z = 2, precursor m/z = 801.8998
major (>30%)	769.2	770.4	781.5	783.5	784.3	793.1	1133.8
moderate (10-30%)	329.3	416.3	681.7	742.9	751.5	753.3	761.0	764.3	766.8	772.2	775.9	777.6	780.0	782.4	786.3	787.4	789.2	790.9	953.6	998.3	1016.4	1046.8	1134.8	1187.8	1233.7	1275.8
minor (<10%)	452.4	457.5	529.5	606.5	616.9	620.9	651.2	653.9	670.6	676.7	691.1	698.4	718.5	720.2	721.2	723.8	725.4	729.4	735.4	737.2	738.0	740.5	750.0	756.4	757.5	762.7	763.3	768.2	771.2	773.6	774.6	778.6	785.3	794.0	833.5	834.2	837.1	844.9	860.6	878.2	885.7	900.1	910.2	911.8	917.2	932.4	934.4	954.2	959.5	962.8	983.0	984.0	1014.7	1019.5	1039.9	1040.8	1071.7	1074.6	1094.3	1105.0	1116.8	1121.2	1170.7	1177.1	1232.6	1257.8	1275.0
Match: QEIVSNQQM(ox)ISPGR, probability 0.99
Chemical formula: C65H111N21O24S
Precursor mass error: +1.2 ppm
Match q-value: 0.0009
Source protein: Glycosyltransferase in CAZY family GT24 (GT24A1, D8T892)
Residues: 384-397
Organism: Selaginella moellendorffii
Measured neutral mass: 1601.785 Da
Order taken from the database: Q1-I3, N6-M9, P12-R14
Fragment annotation: 329.3 is y(3); 416.3 is y(4); 452.4 is b(4)-H2O; 529.5 is y(5); 781.5 is b(7)-H2O; 793.1 is prec-H2O++; 1046.8 is y(9); 1074.6 is b(9); 1133.8 is y(10); 1134.8 is y(10) isotope; 1170.7 is b(10)-NH3; 1187.8 is b(10); 1232.6 is y(11); 1257.8 is b(11)-NH3

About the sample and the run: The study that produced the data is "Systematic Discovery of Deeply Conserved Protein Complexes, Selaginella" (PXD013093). This sample is of Selaginella moellendorffii origin. Digestion was done with trypsin. MS instrument: Orbitrap Fusion Lumos. Fragment masses are of low resolution, good to about 0.5 m/z.